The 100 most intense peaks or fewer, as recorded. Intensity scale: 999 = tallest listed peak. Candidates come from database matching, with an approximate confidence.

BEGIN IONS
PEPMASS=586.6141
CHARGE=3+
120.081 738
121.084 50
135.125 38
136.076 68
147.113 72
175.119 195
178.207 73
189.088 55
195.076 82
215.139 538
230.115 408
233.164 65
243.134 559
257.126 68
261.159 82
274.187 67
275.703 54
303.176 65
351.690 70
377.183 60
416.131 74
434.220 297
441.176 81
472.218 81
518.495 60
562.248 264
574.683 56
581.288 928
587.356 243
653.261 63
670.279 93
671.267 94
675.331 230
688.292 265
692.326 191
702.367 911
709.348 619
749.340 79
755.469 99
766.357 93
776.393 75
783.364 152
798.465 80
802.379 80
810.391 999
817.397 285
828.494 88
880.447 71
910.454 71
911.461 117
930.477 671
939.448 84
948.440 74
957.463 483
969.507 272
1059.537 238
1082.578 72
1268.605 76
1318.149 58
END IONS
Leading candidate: TQQNSELFTQFMQR (secure, 99%)
PTMs: none
Mass error: +0.1 ppm
Matched intensity: 59%
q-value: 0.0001
Species: Trichoplusia ni
Observed mass: 1756.820 Da
Stretches of unproven order: T1-Q2, Q3-N4, S5-E6
Explained peaks: 810.39 is y6 | 581.29 is y4 | 120.08 is imm. F | 709.35 is y5 | 243.13 is internal EL | 215.14 is internal EL-CO | 957.46 is y7 | 230.12 is b2 | 434.22 is y3 | 688.29 is b6 | 175.12 is y1 | 692.33 is y5-NH3 | 783.36 is b7-H2O | 671.27 is b6-NH3 | 670.28 is b6-H2O | 939.45 is y7-H2O | 261.16 is internal LF | 472.22 is b4 | 1268.61 is y10-H2O | 948.44 is b8 | 257.13 is internal QQ | 233.16 is internal LF-CO | 303.18 is y2 | 377.18 is internal FTQ | 121.08 is imm. F M+1

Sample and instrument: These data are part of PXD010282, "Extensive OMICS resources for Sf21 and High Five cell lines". Species listed for the study: Spodoptera frugiperda and Trichoplusia ni. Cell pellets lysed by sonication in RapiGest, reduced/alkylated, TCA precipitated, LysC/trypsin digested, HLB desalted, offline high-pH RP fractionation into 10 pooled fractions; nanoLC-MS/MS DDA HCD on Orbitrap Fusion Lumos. Recorded for this sample: strain: High Five; material: cells; extract: tryptic peptides, high pH reversed-phase prefractionated; method: MaxQuant Andromeda peak list, HCD FTMS. The digest was prepared with trypsin. These are deconvoluted peaks, so an ion of higher charge, the precursor included, can appear at its 1+ m/z.